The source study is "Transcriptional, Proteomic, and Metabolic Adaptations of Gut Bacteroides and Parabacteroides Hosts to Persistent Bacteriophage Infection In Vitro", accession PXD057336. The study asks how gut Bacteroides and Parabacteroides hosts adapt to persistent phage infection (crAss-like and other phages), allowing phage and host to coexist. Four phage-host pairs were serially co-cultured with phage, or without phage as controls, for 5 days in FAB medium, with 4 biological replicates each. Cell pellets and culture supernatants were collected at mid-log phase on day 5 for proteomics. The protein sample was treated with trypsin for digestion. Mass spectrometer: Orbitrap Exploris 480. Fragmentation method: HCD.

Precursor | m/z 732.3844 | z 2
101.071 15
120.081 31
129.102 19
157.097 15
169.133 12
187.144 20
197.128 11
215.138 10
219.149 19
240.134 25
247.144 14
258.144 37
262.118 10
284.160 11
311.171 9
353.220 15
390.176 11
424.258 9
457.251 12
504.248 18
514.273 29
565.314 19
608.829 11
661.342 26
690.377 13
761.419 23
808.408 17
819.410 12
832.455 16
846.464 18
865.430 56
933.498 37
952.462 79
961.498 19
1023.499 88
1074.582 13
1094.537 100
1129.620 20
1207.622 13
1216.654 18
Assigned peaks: 761.419 y6, 832.455 y7 +A, 961.498 y8 +E, 1074.582 y9 +L, 262.118 b2 +FN, 390.176 b3 +Q, 129.102 y1-H2O, 258.144 y2-NH3, 101.071 Imm-Q, 120.081 Imm-F
Leading candidate: FNQLEAPFEIQK
Probability: 90%
Other possibilities: none
PTMs: none
Molecular formula: C68H102N16O20
Explained intensity: 20%
Cleavages seen: 5 of 11
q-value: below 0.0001
Apparently also in the isolation window: GVTIAASGFFGPQGR/2 at m/z 732.88, with 157.097 b2, 457.251 y4, 514.273 y5, 661.342 y6, 808.408 y7, 865.430 y8, 952.462 y9, 1023.499 y10, 1094.537 y11, 1207.622 y12